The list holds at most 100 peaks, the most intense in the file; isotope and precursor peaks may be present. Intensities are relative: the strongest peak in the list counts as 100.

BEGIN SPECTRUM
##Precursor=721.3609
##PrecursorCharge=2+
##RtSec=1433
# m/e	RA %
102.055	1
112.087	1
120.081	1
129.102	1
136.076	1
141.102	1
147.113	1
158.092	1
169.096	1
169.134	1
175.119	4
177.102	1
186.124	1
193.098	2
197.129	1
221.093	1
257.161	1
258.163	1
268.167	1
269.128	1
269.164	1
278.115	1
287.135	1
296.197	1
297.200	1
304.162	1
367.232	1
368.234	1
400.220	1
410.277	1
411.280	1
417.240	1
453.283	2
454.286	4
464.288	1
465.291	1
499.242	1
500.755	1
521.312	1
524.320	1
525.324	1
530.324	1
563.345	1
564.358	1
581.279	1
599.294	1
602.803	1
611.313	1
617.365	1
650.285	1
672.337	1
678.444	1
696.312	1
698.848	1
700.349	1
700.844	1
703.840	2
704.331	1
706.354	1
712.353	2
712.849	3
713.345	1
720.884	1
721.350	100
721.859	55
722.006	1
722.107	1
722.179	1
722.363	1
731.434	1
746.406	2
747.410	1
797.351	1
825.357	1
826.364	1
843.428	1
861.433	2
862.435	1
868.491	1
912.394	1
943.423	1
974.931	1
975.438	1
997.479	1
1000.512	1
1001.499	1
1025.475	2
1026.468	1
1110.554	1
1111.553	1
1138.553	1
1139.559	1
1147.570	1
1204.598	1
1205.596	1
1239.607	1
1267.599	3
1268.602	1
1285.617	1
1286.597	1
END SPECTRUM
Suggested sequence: GYGFRDESLIER
Conf.: near certain
Next best: none in contention
Formula: C63H96N18O21; Monoisotopic mass: 1440.6997 Da; Matched intensity: 18%; Cleavages seen: 9 of 11; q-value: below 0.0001; From protein: Peptidyl-prolyl cis-trans isomerase (MMP1190, Q6LY03); Location: 80-91; Order taken from the database: G1-Y2, F4-R5
Interpreted peaks: [(175.119, "y1"), (304.162, "y2"), (417.240, "y3"), (530.324, "y4"), (617.365, "y5"), (746.406, "y6"), (861.433, "y7"), (611.313, "y10²⁺"), (221.093, "b2"), (278.115, "b3"), (581.279, "b5"), (696.312, "b6"), (825.357, "b7"), (912.394, "b8"), (1025.475, "b9"), (1138.553, "b10"), (1267.599, "b11"), (158.092, "y1-NH3"), (287.135, "y2-NH3"), (400.220, "y3-NH3"), (843.428, "y7-H2O"), (1000.512, "y8-NH3"), (500.755, "y8-NH3²⁺"), (1147.570, "y9-NH3"), (1204.598, "y10-NH3"), (602.803, "y10-NH3²⁺"), (193.098, "a2"), (997.479, "a9"), (1110.554, "a10"), (1239.607, "a11"), (712.353, "parent-H2O²⁺"), (712.849, "parent-NH3²⁺"), (102.055, "imm. E"), (112.087, "imm. R-NH3"), (120.081, "imm. F"), (136.076, "imm. Y"), (713.345, "parent-NH3²⁺ iso1"), (747.410, "y6 iso1"), (826.364, "b7 iso1"), (862.435, "y7 iso1"), (1111.553, "a10 iso1"), (1139.559, "b10 iso1"), (1205.596, "y10-NH3 iso1"), (1268.602, "b11 iso1")]

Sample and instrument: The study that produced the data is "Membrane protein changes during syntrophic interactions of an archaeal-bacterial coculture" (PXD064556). Species listed for the study: Nitratidesulfovibrio vulgaris str. Hildenborough and Methanococcus maripaludis S2. Recorded for this sample: treatment: monoculture; material: whole cells; medium: CCMA medium, anaerobic, 37 °C; time: stationary phase. enzyme=trypsin. Instrument and fragmentation method: Orbitrap Exploris 480, HCD.